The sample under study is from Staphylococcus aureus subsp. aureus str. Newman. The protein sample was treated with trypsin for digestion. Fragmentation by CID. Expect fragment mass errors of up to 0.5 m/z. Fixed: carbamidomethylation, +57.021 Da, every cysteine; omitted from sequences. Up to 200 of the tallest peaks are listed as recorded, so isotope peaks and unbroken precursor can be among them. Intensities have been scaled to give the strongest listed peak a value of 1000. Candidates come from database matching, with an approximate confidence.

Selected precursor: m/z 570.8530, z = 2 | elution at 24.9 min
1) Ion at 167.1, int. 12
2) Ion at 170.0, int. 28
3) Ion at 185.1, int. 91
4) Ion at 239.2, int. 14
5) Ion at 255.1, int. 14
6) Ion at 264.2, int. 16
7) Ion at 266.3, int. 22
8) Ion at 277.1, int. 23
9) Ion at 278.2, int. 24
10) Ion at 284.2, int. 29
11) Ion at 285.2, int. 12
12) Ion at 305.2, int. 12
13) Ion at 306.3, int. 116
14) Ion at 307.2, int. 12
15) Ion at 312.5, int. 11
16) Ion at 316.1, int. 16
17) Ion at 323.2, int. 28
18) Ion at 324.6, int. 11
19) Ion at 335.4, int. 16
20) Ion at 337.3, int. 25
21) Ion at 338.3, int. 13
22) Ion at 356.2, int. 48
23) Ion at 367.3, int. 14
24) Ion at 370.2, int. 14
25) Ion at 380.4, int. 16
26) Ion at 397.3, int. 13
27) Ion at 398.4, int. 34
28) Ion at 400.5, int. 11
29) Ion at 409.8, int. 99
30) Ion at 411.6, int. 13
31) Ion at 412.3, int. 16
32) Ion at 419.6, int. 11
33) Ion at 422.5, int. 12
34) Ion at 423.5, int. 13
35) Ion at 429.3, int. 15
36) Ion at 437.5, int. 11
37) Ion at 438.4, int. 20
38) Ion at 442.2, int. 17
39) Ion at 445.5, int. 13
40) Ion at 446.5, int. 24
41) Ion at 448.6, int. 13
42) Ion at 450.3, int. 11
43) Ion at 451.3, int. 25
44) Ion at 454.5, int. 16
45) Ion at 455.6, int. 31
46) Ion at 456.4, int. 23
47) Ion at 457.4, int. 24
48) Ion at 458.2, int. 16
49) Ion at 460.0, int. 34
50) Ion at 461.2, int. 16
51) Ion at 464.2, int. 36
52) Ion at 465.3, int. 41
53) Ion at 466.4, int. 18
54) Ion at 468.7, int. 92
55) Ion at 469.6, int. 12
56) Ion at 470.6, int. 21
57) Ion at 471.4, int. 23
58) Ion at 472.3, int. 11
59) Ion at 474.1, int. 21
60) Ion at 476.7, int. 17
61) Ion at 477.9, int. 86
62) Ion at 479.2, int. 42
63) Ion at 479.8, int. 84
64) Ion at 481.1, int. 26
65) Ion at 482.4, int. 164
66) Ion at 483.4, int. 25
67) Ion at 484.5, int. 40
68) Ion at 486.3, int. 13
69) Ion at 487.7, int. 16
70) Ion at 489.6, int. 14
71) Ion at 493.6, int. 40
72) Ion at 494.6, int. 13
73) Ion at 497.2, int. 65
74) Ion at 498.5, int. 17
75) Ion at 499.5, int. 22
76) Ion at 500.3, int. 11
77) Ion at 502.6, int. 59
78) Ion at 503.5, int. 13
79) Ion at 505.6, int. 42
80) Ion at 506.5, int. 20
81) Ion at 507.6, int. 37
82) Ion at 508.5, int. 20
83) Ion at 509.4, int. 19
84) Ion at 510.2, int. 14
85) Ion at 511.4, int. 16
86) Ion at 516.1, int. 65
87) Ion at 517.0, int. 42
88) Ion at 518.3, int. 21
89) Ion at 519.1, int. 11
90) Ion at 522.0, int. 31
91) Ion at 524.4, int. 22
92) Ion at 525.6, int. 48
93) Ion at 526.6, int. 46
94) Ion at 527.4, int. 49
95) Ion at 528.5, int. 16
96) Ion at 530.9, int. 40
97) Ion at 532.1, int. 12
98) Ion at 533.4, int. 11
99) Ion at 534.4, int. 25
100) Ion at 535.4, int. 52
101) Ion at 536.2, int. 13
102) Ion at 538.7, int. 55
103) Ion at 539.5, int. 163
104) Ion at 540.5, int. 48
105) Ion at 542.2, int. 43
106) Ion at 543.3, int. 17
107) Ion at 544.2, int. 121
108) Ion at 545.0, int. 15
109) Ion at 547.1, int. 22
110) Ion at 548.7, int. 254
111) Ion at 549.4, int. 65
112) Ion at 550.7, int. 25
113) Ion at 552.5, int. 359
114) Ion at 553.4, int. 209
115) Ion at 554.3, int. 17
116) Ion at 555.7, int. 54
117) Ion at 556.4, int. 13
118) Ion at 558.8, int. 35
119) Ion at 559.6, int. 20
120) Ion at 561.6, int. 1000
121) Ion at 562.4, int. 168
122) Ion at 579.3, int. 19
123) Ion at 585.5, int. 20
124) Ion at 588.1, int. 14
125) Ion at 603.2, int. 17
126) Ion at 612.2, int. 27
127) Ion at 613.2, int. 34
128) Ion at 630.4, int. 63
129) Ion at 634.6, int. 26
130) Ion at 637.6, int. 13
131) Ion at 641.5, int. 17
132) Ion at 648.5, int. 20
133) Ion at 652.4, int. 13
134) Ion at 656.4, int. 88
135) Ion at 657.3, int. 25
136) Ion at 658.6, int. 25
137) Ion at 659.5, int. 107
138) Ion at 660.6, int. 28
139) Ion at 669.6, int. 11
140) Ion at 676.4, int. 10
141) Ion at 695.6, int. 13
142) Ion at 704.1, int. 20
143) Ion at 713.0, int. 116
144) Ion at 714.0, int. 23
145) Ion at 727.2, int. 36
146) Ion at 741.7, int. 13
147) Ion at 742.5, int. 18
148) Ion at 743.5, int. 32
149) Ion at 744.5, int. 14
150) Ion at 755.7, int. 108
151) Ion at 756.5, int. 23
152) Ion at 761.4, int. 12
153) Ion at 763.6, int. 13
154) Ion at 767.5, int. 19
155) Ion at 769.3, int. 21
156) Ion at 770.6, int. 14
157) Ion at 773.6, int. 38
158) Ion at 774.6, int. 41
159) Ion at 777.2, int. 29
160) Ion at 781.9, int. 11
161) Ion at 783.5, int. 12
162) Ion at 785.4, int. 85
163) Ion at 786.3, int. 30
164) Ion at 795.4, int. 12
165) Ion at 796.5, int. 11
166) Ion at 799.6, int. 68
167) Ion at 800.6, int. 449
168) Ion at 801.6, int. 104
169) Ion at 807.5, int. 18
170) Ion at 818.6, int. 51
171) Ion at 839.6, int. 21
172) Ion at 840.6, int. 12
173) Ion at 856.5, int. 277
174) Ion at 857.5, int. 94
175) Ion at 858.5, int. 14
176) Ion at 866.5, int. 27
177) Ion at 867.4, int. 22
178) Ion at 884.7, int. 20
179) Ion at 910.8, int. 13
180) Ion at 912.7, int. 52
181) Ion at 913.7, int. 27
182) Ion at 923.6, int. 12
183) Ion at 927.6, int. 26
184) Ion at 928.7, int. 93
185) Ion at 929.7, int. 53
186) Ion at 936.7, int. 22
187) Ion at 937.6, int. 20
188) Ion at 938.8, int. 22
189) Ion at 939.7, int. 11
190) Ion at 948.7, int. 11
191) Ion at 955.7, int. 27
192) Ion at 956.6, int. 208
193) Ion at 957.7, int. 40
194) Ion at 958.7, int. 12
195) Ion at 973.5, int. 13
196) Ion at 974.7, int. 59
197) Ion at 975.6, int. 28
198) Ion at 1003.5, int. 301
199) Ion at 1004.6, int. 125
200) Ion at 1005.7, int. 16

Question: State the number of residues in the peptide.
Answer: Length: 9 residues.

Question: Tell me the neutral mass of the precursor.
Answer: 1139.691 Da. Working: subtract the proton mass 1.00728 from the m/z, then multiply by 2.

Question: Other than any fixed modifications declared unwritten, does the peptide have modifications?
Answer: Yes; a heavy SILAC label on K2, a heavy SILAC label on R5 and a heavy SILAC label on R9.

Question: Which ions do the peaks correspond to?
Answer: y1+ = 185.1, y2+ = 284.2, y4+ = 482.4, y7+ = 818.6, y7++ = 409.8, y8++ = 477.9, b2+ = 323.2, b5+ = 659.5, b8+ = 956.6, y5-H2O+ = 630.4, y6-H2O+ = 743.5, y8-H2O+ = 936.7, b2-NH3+ = 306.3, b7-H2O+ = 839.6, a8+ = 928.7, parent-H2O++ = 561.6, y4+ isotope = 483.4, b5+ isotope = 660.6, y6-H2O+ isotope = 744.5, b7-H2O+ isotope = 840.6, b8+ isotope = 957.7

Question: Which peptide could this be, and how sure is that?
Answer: WK[Label:13C(6)15N(2)]GIR[Label:13C(6)15N(4)]PTVR[Label:13C(6)15N(4)] (0.99)

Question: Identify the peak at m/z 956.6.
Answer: Ion: b8+. m/z: 956.6. Corresponds to the first 8 residues (WKGIRPTV), charge 1+.

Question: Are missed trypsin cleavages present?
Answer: None were missed.

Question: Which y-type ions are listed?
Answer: y1, y2, y4, y7 and y8.

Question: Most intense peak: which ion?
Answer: The peak at m/z 561.6 belongs to parent-H2O++, i.e. the whole peptide after loss of water.